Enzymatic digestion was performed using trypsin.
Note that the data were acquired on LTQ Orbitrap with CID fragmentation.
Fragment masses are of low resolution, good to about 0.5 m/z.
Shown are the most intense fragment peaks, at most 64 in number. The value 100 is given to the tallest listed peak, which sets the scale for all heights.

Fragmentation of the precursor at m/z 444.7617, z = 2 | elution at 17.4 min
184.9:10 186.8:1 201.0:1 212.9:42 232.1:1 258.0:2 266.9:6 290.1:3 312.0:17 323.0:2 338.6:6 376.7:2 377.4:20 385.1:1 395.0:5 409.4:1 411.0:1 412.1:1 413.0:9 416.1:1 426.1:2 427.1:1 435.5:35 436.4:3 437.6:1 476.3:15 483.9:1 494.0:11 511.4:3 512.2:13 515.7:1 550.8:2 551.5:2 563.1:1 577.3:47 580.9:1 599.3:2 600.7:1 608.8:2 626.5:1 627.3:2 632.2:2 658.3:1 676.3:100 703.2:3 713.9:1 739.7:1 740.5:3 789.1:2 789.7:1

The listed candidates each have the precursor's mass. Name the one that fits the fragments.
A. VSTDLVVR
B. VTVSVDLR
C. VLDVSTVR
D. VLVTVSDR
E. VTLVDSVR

Candidate D. How many b and y ions match? 4 for A, 4 for B, 8 for C, 14 for D and 6 for E.

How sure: firm
Annotation: 676.3 is y6; 577.3 is y5; 212.9 is b2; 435.5 is precursor-18^2+; 377.4 is y3; 312.0 is b3; 476.3 is y4; 512.2 is b5; 184.9 is a2; 413.0 is b4; 338.6 is y6^2+; 290.1 is y2; 599.3 is b6